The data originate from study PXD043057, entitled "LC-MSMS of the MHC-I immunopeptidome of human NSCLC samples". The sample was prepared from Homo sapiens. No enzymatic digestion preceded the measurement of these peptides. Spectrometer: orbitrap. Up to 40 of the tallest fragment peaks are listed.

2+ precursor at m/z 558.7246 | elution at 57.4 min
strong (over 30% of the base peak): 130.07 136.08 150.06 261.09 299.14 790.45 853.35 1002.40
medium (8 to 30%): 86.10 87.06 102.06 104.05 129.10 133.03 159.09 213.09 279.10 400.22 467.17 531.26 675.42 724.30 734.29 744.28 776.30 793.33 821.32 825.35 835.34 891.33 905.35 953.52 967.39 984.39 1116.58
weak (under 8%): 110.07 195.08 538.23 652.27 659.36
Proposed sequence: NPDTHSWEM
Probability correct: 99%
Close rivals: none found
Molecular formula: C47H65N13O17S
Mass error: +0.4 ppm
Intensity explained: 50%
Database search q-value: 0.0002
Taxon: Homo sapiens
Neutral mass: 1115.435 Da
Residues the ladder does not order: D3-S6
Peak assignments:
87.06	a1
102.06	E immonium
104.05	M immonium
110.07	H immonium
150.06	y1
159.09	W immonium
195.08	b2-17
213.09	int(PD)
261.09	y2-18
279.10	y2
299.14	a3
538.23	int(PDTHS)
652.27	b6
821.32	b7-17
905.35	y7
967.39	b8
984.39	y8-18
1002.40	y8